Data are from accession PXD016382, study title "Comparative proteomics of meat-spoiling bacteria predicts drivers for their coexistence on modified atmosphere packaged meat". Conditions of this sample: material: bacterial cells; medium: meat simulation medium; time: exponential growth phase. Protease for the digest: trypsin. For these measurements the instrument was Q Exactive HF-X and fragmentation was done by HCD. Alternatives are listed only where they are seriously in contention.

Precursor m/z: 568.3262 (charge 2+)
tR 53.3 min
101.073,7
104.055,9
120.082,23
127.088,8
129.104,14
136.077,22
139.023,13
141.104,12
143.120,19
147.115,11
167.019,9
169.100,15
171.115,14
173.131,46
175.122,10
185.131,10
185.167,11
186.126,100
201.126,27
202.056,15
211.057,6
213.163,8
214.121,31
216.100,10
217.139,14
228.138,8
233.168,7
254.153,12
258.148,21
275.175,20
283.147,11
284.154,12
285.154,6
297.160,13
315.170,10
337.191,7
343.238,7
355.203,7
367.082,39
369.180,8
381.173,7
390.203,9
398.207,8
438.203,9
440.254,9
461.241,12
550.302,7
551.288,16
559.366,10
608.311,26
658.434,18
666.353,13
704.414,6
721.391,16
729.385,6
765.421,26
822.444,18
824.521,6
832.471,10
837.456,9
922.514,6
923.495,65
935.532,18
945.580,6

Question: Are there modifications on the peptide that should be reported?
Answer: No modifications to list.

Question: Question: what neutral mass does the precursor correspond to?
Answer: By the relation M = (m/z − 1.00728) × 2, M is 1134.638 Da.

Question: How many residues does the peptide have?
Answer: Peptide length = 11 residues.

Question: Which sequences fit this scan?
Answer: SLGIVAVDFSK (highly likely)

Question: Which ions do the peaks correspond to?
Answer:
ion	m/z
a2+	173.131
b2+	201.126
y7+	765.421
imm F	120.082
b3+	258.148
y9+	935.532
y1-H2O+	129.104
y6+	666.353
y1+	147.115

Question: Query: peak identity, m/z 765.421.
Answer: Peak m/z 765.421 -> y7+: the last 7 residues (VAVDFSK), charge 1+.